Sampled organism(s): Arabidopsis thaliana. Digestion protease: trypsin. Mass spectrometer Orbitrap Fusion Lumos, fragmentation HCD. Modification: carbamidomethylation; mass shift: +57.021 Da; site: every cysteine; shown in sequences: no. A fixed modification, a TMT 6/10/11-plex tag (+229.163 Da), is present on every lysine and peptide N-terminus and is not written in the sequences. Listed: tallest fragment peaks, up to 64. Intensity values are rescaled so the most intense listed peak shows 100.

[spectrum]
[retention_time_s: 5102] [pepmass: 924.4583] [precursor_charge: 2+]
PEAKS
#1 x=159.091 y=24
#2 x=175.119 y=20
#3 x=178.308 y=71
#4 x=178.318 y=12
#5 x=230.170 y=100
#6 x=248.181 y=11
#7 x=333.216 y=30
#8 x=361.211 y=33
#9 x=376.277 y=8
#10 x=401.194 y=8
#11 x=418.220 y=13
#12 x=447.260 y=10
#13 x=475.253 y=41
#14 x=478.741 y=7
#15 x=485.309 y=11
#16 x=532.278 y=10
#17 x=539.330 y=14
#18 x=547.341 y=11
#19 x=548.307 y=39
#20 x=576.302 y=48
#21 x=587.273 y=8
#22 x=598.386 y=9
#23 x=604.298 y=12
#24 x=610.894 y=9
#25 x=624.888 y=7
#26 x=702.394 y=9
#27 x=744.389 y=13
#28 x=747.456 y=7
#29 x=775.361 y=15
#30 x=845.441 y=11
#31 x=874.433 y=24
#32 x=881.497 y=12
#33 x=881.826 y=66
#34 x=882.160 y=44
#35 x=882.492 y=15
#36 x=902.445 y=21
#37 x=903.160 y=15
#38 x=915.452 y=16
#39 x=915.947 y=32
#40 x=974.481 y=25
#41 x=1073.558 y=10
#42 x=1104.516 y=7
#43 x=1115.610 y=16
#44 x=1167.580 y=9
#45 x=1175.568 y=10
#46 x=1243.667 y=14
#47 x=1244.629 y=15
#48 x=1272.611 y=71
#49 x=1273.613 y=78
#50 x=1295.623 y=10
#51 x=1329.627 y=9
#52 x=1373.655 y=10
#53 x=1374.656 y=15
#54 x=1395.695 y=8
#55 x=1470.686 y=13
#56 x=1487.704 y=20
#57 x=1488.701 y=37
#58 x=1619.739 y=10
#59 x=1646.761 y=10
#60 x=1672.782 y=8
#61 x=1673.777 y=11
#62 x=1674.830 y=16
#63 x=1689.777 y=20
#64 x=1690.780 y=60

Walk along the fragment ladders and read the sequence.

The precursor at m/z 924.4583 with charge 2+ has a neutral mass of 1846.902 Da.

y ladder (C-terminus first), start = water + proton (19.018):
y1 175.119: +156.101 = R
y3 418.220: +243.101 = a gap that fits D + Q, or E + N, or G + W (order open)
y4 604.298: +186.078 = W
y6 775.361: +171.063 = a gap that fits G + N (order open)
y7 874.433: +99.072 = V
y9 1104.516: +230.083 = a gap that fits E + T (order open)
y10 1175.568: +71.052 = A
y11 1272.611: +97.043 = P
y12 1373.655: +101.044 = T
Remainder from the last y ion to MH+: 474.25 = a gap that fits M + N, after taking off the terminal +229.16 (order open)

b series | from N-terminus | start H+ (1.007):
b1 361.211: +360.204 = M with the terminal +229.16
b2 475.253: +114.042 = N
b3 576.302: +101.049 = T
b5 744.389: +168.087 = a gap that fits A + P (order open)
b6 845.441: +101.052 = T
b7 974.481: +129.040 = E
b8 1073.558: +99.077 = V
b10 1244.629: +171.071 = a gap that fits G + N (order open)

Result: MNTPATEV{171.071}W{243.101}R, incomplete where a mass is shown.

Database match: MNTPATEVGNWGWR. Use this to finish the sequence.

Gap 171.071 -> GN (171.064)
Gap 243.101 -> GW (243.101)
Peptide mass: 1846.899 Da (calculated).

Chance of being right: 99%
Fragment assignments: 159.091 = imm. W | 175.119 = y1 | 230.170 = cleaved tag | 333.216 = a1 | 361.211 = b1 | 401.194 = y3-NH3 | 418.220 = y3 | 447.260 = a2 | 475.253 = b2 | 548.307 = a3 | 576.302 = b3 | 587.273 = y4-NH3 | 604.298 = y4 | 744.389 = b5 | 775.361 = y6 | 845.441 = b6 | 874.433 = y7 | 915.452 = parent-H2O++ | 915.947 = parent-NH3++ | 974.481 = b7 | 1073.558 = b8 | 1104.516 = y9 | 1175.568 = y10 | 1244.629 = b10 | 1272.611 = y11 | 1273.613 = y11 isotope | 1373.655 = y12 | 1374.656 = y12 isotope | 1470.686 = b12-NH3 | 1487.704 = b12 | 1673.777 = b13